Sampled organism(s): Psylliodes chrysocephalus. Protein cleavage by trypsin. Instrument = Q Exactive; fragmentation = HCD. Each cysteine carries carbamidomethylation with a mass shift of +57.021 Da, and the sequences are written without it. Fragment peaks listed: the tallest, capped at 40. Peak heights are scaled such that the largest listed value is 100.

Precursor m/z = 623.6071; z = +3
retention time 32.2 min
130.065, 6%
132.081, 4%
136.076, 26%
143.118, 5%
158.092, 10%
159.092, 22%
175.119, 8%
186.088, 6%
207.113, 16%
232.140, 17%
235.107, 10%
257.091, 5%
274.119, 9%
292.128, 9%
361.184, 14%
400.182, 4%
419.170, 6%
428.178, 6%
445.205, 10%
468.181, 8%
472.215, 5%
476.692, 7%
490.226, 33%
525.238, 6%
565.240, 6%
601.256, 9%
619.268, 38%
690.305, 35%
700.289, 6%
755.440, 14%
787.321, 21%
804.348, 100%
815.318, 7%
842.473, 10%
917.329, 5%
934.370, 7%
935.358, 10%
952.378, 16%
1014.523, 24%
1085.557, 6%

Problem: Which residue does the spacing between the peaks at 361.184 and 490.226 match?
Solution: Gap 129.042: glutamate (E), residue mass 129.043.

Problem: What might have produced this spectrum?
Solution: WSYQTDNGINAEEEGR (0.99)

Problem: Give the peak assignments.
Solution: 175.12 is y1, 232.14 is y2, 361.18 is y3, 490.23 is y4, 619.27 is y5, 690.31 is y6, 804.35 is y7, 274.12 is b2, 565.24 is b4, 952.38 is b8, 158.09 is y1-NH3, 472.22 is y4-H2O, 601.26 is y5-H2O, 787.32 is y7-NH3, 419.17 is b3-H2O, 934.37 is b8-H2O, 935.36 is b8-NH3, 186.09 is int(NA), 292.13 is int(YQ), 400.18 is int(DNGI), 136.08 is Imm-Y, 159.09 is Imm-W

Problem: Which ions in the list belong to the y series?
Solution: y1, y2, y3, y4, y5, y6 and y7.

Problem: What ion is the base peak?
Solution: m/z 804.348 is due to y7, that is, the last 7 residues (NAEEEGR), charge 1+.

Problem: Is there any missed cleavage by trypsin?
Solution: Zero.

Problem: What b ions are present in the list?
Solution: b2, b4 and b8.